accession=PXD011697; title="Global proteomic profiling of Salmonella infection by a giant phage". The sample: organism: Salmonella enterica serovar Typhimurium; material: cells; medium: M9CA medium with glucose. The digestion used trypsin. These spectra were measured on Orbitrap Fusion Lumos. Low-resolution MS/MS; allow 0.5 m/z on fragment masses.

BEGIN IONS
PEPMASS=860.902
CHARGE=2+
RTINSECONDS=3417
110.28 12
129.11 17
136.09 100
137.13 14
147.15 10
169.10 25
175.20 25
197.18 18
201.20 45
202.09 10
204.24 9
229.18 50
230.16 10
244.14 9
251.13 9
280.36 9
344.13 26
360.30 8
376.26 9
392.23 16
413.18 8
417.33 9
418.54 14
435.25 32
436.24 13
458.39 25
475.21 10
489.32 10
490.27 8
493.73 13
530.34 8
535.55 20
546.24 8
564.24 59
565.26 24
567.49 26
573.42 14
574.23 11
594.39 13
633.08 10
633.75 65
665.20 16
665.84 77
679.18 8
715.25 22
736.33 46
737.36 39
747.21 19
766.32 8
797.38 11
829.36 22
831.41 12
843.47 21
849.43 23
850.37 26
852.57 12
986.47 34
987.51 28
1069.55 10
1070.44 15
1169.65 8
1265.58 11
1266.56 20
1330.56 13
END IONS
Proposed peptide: DLYPVM(+15.99)HIGDEPYR
Confidence in the match: very strong, 99%
Modifications: oxidation on M6
Formula: C77H113N19O24S
Monoisotopic mass: 1719.7927 Da
Share of listed intensity explained: 41%
Bond coverage: 11 of 13
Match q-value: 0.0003
Peaks accounted for: 175.20 y1; 435.25 y3; 564.24 y4; 679.18 y5; 736.33 y6; 849.43 y7; 986.47 y8; 567.49 y9(2+); 229.18 b2; 392.23 b3; 489.32 b4; 417.33 y3-H2O; 546.24 y4-H2O; 831.41 y7-H2O; 201.20 a2; 493.73 y8(2+) or b8(2+); 136.09 immonium Y; 436.24 y3 13C; 565.26 y4 13C